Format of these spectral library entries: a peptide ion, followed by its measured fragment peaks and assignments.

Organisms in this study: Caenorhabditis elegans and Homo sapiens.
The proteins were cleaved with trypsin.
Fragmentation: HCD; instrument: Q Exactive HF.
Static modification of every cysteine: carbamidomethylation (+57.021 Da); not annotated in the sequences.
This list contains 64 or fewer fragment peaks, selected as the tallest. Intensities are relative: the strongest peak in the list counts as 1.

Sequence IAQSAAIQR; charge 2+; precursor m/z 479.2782
70.07 (0.57)
72.08 (0.24)
74.06 (0.14)
84.05 (0.24) = imm Q-17
84.08 (0.28)
86.10 (1.00) = imm L/I
101.07 (0.26) = imm Q
102.06 (0.17)
110.07 (0.26)
112.09 (0.06) = imm R-17
115.09 (0.05)
120.08 (0.08)
127.09 (0.17)
128.07 (0.08)
128.08 (0.06)
129.07 (0.19)
129.10 (0.31)
130.09 (0.14)
136.08 (0.12)
143.08 (0.06)
147.11 (0.31)
150.06 (0.07)
155.08 (0.12)
157.13 (0.23) = a2
158.09 (0.08) = y1-17
171.08 (0.06)
171.11 (0.22)
173.09 (0.06)
175.12 (0.43) = y1
183.08 (0.08)
183.15 (0.22)
185.13 (0.15) = b2
185.17 (0.07)
198.12 (0.09)
199.11 (0.16)
200.11 (0.07)
211.14 (0.10)
226.12 (0.10)
228.13 (0.06)
240.10 (0.11)
303.18 (0.09) = y2
307.09 (0.07)
313.19 (0.06) = b3
322.19 (0.16)
325.19 (0.06)
378.21 (0.18) = y7-18(2+)
416.26 (0.10) = y3
428.23 (0.14)
487.30 (0.12) = y4
529.27 (0.13)
530.28 (0.25)
545.33 (0.10)
558.34 (0.10) = y5
603.32 (0.09)
643.31 (0.07)
644.32 (0.17)
645.37 (0.31) = y6
699.40 (0.09)
732.36 (0.06)
756.40 (0.08) = y7-17
757.41 (0.11)
758.41 (0.20)
773.43 (0.17) = y7
844.47 (0.14) = y8
Confidence in the match: near certain

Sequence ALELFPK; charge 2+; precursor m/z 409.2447
60.05 (0.05)
70.07 (0.15) = imm P
72.08 (0.32)
74.06 (0.03)
84.05 (0.06) = imm E-18
84.08 (0.23) = imm K-17
86.10 (1.00) = imm L/I
87.06 (0.02)
88.04 (0.02)
99.09 (0.02)
100.04 (0.03)
100.08 (0.04)
101.07 (0.03)
101.11 (0.02) = imm K
102.06 (0.07) = imm E
110.07 (0.08)
115.09 (0.02)
116.07 (0.02)
120.08 (0.25) = imm F
129.07 (0.02)
129.10 (0.24) = y1-18
130.09 (0.15) = y1-17
132.08 (0.03)
136.08 (0.07)
141.10 (0.02)
143.08 (0.02)
143.12 (0.07)
147.11 (0.28) = y1
152.07 (0.03)
157.06 (0.04)
157.13 (0.62) = a2
171.11 (0.03)
173.13 (0.03)
175.12 (0.08)
183.11 (0.03)
185.06 (0.02)
185.13 (0.17) = b2
185.17 (0.09)
187.11 (0.02)
189.10 (0.02)
193.14 (0.05)
197.13 (0.04)
199.18 (0.02)
201.12 (0.05)
202.08 (0.04)
204.13 (0.03)
215.14 (0.09) = internal LE-28
226.15 (0.09) = y2-18
229.12 (0.02)
233.16 (0.03)
243.13 (0.13) = internal LE
244.17 (0.57) = y2
246.18 (0.02)
256.16 (0.03)
260.20 (0.03)
267.11 (0.02)
270.15 (0.02)
391.24 (0.10) = y3
490.28 (0.03)
504.32 (0.04) = y4
605.30 (0.04)
615.35 (0.04) = y5-18
633.36 (0.10) = y5
718.39 (0.02)
Confidence in the match: near certain